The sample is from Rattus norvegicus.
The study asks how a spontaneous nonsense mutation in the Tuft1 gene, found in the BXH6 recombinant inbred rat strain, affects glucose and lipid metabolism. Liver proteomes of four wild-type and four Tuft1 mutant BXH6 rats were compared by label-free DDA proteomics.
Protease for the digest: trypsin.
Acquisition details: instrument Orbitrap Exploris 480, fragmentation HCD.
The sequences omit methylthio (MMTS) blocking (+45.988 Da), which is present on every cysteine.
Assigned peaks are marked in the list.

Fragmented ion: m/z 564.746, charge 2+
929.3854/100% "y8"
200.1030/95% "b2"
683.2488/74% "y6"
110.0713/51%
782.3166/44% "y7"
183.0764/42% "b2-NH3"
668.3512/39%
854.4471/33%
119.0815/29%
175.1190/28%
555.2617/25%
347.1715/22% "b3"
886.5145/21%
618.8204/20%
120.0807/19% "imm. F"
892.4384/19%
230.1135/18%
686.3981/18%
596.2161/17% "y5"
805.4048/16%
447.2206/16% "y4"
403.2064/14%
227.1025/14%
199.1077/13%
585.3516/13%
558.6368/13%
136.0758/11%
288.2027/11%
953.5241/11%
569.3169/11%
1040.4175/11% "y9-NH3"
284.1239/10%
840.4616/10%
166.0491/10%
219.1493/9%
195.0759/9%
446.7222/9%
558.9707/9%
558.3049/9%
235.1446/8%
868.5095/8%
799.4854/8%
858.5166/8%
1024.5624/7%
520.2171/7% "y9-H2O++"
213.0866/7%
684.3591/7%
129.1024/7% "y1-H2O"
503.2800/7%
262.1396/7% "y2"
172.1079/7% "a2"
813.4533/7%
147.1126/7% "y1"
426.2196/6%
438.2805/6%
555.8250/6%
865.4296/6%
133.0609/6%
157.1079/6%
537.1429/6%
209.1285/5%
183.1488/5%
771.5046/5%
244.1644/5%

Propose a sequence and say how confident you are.
AQFVSCGQDK, secure

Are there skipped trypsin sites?
There are none.

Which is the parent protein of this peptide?
Echinoderm microtubule-associated protein-like 2 (Eml2, Q6P6T4), residues 390 to 399.

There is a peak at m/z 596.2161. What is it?
Ion: y5. m/z: 596.2161. Corresponds to the last 5 residues (CGQDK), charge 1+.